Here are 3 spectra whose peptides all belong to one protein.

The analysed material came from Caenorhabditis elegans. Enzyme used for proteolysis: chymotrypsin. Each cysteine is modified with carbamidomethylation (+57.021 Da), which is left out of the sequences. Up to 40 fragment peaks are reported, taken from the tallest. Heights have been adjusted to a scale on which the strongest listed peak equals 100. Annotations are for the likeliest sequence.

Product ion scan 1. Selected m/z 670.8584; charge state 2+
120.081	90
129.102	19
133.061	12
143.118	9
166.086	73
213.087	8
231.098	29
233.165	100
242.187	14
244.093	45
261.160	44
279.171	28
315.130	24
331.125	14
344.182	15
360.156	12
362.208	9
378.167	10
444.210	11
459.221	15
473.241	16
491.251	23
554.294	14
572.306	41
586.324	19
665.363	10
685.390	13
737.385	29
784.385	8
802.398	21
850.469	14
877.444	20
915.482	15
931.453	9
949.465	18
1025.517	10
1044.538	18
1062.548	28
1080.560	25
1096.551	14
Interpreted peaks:
  233.165 a2
  120.081 imm(F)
  166.086 y1
  261.160 b2
  737.385 y6
  231.098 internal-TE
  279.171 y2
  1062.548 b9
  1080.560 y9
  491.251 b4
  586.324 b5-H2O
  1044.538 b9-H2O
  473.241 b4-H2O
  344.182 internal-TEI
  459.221 internal-KNSE
  331.125 internal-NSE
  242.187 internal-IK
  850.469 y7
  360.156 internal-FTE-H2O
  444.210 internal-NSEL
  378.167 internal-FTE
  362.208 b3
  213.087 internal-TE-H2O
Best candidate: IFTEIKNSELF
Assignment confidence: secure

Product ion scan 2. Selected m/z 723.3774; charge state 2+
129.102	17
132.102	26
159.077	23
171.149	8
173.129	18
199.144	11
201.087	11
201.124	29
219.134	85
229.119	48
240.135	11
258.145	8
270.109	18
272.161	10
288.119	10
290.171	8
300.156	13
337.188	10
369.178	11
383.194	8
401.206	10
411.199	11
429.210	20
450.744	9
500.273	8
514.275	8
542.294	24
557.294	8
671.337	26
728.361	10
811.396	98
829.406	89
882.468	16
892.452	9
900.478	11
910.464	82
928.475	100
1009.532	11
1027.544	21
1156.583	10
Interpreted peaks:
  928.475 b9
  811.396 b8-H2O
  829.406 b8
  219.134 y2
  910.464 b9-H2O
  229.119 internal-VE
  201.124 y2-H2O
  671.337 b6
  132.102 y1
  542.294 b5
  159.077 internal-GT
  1027.544 b10
  429.210 b4
  270.109 internal-EGT-H2O
  300.156 internal-LEG
  900.478 a9
  199.144 internal-VV
  240.135 internal-KE-H2O
  1009.532 b10-H2O
  201.087 internal-EA
  411.199 b4-H2O
  1156.583 b11
  728.361 b7
  288.119 internal-EGT
  401.206 y4-H2O
  272.161 y3-H2O
  500.273 y5-H2O
  290.171 y3
  514.275 b10 2+
  171.149 internal-VV-CO
  258.145 internal-KE
Best candidate: NGKELEGTVVEASL
Assignment confidence: secure

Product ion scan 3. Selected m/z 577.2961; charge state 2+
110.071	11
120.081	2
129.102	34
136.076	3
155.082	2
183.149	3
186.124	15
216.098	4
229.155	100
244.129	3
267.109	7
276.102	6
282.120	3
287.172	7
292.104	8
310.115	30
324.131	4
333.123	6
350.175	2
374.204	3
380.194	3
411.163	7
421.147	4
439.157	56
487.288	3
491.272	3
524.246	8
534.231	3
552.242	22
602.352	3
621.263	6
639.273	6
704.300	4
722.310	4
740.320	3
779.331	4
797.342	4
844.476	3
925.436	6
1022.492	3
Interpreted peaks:
  229.155 y2
  439.157 b4
  310.115 b3
  552.242 b5
  186.124 internal-GK
  110.071 imm(H)
  524.246 a5
  292.104 b3-H2O
  411.163 a4
  267.109 internal-HE
  287.172 internal-TGK
  639.273 b6
  925.436 b9
  621.263 b6-H2O
  779.331 b8-H2O
  421.147 b4-H2O
  722.310 b7-H2O
  797.342 b8
  324.131 internal-GHE
  374.204 internal-STGK
  1022.492 b10
  844.476 y8
  491.272 y9 2+
  602.352 y6
  282.120 a3
  534.231 b5-H2O
  740.320 b7
  380.194 internal-HEI
Best candidate: DGHEISTGKPL
Assignment confidence: secure

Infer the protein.
RRM domain-containing protein (hrpr-1, Q9NLD1).

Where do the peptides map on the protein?
IFTEIKNSELF (109-119), DGHEISTGKPL (262-272), NGKELEGTVVEASL (431-444).

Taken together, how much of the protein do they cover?
36 of 611 residues, which is 6%.